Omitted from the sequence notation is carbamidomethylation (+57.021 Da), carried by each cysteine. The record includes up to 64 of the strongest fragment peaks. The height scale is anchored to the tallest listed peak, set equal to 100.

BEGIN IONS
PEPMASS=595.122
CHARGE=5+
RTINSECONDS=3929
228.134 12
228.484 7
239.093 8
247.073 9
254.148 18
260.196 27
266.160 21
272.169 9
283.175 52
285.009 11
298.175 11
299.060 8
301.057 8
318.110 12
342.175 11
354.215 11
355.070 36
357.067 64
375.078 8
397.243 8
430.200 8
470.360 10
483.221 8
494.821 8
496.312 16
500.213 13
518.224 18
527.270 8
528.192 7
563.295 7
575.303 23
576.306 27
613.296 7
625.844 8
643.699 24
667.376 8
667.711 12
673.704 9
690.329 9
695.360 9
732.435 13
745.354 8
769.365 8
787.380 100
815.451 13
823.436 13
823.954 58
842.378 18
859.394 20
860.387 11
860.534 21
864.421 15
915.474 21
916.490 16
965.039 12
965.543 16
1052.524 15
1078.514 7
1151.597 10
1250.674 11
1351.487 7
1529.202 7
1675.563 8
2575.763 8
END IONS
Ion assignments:
internal LN	228.134
internal MD	247.073
b3-H2O	254.148
y2	260.196
internal HK	266.160
internal PGK	283.175
internal PVT	298.175
internal AMD	318.110
internal LNN	342.175
internal APGK	354.215
internal PVTV	397.243
internal PVTVV	496.312
b5-H2O	500.213
b5	518.224
internal PN(deam)GEE	528.192
y5	575.303
y10^2	576.306
b6-H2O	613.296
y11^2	625.844
y18^3	643.699
y19^3	667.376
y19^3 13C	667.711
y6	690.329
b7	745.354
y7-H2O	769.365
y7	787.380
y15-NH3^2	815.451
y15^2	823.954
b8-NH3	842.378
b8	859.394
y8	915.474
y18^2	965.039
y18^2 13C	965.543
y9	1052.524
y10	1151.597
y11	1250.674
Putative peptide: LSAMDLNNLAPGKPVTVVVHKPN(deam)GEEIK, probability 99%
Molecular formula: C131H219N35O41S
Share of listed intensity explained: 66%
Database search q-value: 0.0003
Neutral mass: 2970.574 Da
Order taken from the database: L1-D5, L6-N7, P11-K13, P14-V17, G24-E26, I27-K28

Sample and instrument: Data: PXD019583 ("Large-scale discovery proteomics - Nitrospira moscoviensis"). Organism(s): Nitrospira moscoviensis. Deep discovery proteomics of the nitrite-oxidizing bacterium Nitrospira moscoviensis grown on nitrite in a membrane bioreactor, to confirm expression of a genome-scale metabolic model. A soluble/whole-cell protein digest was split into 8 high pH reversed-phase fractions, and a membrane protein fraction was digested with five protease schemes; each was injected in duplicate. Conditions of this sample: run type: fraction series; strain: M-1; genome: NZ_CP011801.1; material: cells; medium: NOB mineral salts medium with nitrite; setting: membrane bioreactor, steady state; extract: soluble protein fraction, high pH reversed-phase fractionated; fraction: high pH fraction 8. The proteins underwent trypsin digestion. Instrument | Q Exactive.